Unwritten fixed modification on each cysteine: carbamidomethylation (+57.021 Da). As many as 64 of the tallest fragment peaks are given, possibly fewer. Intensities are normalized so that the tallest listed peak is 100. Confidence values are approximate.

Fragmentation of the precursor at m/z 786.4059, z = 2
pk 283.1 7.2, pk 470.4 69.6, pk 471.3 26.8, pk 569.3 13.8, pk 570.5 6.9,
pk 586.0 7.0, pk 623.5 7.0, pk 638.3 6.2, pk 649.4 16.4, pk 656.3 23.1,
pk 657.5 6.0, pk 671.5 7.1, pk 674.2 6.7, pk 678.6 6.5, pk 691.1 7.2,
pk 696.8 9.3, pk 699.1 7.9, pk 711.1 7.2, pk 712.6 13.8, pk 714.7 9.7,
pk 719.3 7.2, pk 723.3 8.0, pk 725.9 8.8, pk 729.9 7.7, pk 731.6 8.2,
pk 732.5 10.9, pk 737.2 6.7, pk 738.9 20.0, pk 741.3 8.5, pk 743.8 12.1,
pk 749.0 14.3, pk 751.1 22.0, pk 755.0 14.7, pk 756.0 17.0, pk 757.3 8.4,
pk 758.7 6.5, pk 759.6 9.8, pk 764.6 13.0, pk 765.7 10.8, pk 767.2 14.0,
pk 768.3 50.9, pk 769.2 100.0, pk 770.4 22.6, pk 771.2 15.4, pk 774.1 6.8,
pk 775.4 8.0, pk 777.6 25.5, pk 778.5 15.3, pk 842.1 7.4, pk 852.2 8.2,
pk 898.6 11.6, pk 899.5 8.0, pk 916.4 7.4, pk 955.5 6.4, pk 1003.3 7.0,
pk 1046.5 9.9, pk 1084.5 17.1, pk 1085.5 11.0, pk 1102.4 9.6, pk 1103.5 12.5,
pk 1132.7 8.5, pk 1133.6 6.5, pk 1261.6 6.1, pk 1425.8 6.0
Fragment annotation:
a2	283.1
y4	470.4
y4+i	471.3
y5	569.3
y5+i	570.5
y6-H2O	638.3
y6 or b5-H2O	656.3
b5	674.2
y7-NH3	768.3
b6-H2O	769.2
b6-H2O+i	770.4
precursor-H2O(2+)	777.6
y8	898.6
y8+i	899.5
b7	916.4
b8	1003.3
b9-H2O	1084.5
b9-H2O+i	1085.5
b9	1102.4
y10	1132.7
y10+i	1133.6
y11	1261.6
b12	1425.8
Likeliest peptide: M[Dioxidation]FESFIESVPLLK
Posterior probability: 85%
Alternatives: another sequence or form [15%]
Chemical formula: C73H114N14O22S
Calculated monoisotopic mass: 1570.7953 Da
Precursor mass error: +1.2 ppm
Matched intensity: 52%
Backbone bonds with an ion: 7 of 12
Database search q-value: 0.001
Protein match: cAMP-dependent protein kinase type II-alpha regulatory subunit (PRKAR2A, P13861)
Protein's organism: Homo sapiens
Residues whose order the peaks leave open: M1-F2, S4-F5, I6-E7, P10-L12

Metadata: Sample details: organism: Homo sapiens; material: aortic valve tissue extracellular vesicles. Peptides were generated by digestion with trypsin. The instrument in this experiment was Orbitrap Fusion Lumos; ions were fragmented by CID. MS2 resolution: low (0.5 m/z tolerance).